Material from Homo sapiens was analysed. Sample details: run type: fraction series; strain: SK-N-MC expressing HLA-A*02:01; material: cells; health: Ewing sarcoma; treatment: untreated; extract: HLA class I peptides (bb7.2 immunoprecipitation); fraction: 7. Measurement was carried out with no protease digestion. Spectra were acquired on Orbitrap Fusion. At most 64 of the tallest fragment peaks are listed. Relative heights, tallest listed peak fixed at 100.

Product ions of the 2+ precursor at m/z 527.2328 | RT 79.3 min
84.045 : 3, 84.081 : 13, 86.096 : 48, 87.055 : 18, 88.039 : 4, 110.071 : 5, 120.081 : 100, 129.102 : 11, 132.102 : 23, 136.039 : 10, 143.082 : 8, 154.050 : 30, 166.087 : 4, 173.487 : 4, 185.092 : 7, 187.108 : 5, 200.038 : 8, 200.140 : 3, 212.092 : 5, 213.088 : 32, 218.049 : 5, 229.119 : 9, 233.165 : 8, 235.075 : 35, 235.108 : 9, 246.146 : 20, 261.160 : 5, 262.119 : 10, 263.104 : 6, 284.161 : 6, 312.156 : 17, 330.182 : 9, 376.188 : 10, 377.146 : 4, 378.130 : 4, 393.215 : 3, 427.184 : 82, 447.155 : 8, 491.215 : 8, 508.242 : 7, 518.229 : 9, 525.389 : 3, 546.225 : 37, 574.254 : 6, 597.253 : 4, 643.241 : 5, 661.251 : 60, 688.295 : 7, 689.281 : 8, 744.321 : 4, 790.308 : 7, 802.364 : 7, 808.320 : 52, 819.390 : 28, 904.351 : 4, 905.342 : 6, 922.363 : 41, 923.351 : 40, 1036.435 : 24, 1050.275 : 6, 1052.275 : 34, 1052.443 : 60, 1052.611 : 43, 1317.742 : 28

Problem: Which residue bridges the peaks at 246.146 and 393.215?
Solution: It works out to 147.069, which fits phenylalanine (F) (residue mass 147.068).

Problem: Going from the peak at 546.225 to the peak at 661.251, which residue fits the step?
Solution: The distance between the peaks is 115.026, which fits the residue mass of aspartate (D), 115.027.

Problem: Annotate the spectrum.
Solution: {"y1": 132.102, "y2": 246.146, "y3": 393.215, "y4": 508.242, "y7": 819.390, "b2": 235.075, "b4": 447.155, "b5": 546.225, "b6": 661.251, "b7": 808.320, "b8": 922.363, "y2-NH3": 229.119, "y3-NH3": 376.188, "y4-NH3": 491.215, "y7-NH3": 802.364, "b6-CH4SO": 597.253, "b6-H2O": 643.241, "b7-CH4SO": 744.321, "b7-H2O": 790.308, "b8-H2O": 904.351, "b8-NH3": 905.342, "p-H2O 2+": 518.229, "PD-CO internal": 185.092, "PD internal": 213.088, "DF-CO internal": 235.108, "FN internal": 262.119, "DF internal": 263.104, "PDV internal": 312.156, "DFN internal": 377.146, "PDVD internal": 427.184, "PDVDF internal": 574.254, "PDVDFN internal": 688.295, "immonium L/I": 86.096, "immonium N": 87.055, "immonium D": 88.039, "immonium F": 120.081}

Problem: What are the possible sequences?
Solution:
1) SM(+15.99)PDVDFNL (prob. 99%)

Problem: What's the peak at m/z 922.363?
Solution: m/z 922.363, ion b8, the first 8 residues (SMPDVDFN), charge 1+.

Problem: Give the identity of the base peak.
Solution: Assignment for m/z 120.081: immonium F, i.e. the immonium ion of phenylalanine.

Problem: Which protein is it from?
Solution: Neuroblast differentiation-associated protein AHNAK (AHNAK, Q09666), residues 2313 to 2321.

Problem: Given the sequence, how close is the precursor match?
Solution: Calc. m/z 527.2315, error +2.5 ppm.